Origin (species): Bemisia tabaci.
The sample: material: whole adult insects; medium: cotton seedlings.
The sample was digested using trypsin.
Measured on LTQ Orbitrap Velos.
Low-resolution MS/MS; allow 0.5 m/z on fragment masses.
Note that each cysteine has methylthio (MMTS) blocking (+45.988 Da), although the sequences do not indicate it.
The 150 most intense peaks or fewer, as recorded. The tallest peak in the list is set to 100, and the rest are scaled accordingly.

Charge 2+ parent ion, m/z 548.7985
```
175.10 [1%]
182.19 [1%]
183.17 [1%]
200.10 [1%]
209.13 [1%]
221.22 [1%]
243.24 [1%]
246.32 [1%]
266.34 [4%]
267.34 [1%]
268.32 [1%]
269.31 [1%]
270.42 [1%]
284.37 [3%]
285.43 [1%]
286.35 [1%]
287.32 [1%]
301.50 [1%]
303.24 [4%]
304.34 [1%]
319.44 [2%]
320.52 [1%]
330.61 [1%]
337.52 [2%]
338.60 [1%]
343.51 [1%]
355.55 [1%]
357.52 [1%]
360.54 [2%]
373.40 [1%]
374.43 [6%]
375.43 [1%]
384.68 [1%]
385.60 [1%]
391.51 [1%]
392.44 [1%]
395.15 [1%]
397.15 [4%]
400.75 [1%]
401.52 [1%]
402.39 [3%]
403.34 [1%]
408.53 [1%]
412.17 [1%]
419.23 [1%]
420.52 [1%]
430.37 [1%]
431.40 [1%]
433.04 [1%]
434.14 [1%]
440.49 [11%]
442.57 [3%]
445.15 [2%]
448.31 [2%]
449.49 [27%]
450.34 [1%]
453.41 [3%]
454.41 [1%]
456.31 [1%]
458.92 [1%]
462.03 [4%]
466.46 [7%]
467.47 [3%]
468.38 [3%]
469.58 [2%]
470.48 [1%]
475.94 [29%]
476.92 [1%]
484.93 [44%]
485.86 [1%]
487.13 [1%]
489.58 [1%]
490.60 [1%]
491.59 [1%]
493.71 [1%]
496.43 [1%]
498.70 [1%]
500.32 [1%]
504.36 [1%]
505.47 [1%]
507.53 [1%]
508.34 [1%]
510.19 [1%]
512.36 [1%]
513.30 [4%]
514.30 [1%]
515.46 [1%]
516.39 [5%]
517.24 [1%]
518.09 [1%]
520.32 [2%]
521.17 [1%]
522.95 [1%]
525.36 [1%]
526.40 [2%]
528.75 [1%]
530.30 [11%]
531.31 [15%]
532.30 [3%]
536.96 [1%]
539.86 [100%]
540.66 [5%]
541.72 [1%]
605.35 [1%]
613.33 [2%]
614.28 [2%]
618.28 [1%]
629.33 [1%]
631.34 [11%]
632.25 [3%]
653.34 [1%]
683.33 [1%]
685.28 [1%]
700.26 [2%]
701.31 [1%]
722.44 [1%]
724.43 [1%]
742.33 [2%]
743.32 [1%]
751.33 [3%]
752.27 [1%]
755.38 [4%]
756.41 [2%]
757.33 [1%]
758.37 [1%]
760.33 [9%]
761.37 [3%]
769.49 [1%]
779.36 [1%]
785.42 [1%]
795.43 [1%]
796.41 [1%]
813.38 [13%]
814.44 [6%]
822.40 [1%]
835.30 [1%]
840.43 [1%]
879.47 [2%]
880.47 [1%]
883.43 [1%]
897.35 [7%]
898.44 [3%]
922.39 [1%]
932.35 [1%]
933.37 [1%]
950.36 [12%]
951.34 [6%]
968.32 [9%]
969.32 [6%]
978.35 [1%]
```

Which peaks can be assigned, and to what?
539.86 [precursor-H2O++], 484.93 [y(8)++], 475.94 [b(8)++ or y(8)-H2O++], 449.49 [y(7)++], 813.38 [b(7)], 950.36 [b(8)], 631.34 [y(5)], 968.32 [y(8)], 760.33 [y(6)], 897.35 [y(7)], 814.44 [b(7) 13C], 969.32 [y(8) 13C], 397.15 [y(3)], 898.44 [y(7) 13C], 632.25 [y(5) 13C], 761.37 [y(6) 13C], 700.26 [b(6)], 742.33 [y(6)-H2O], 743.32 [y(6)-H2O 13C], 701.31 [b(6) 13C]

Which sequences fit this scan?
* KAHEYAIHK: 99%

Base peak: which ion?
m/z 539.86 represents precursor-H2O++, namely the whole peptide after loss of water.

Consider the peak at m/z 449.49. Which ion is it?
m/z 449.49 = y(7)++; the last 7 residues (HEYAIHK), charge 2+.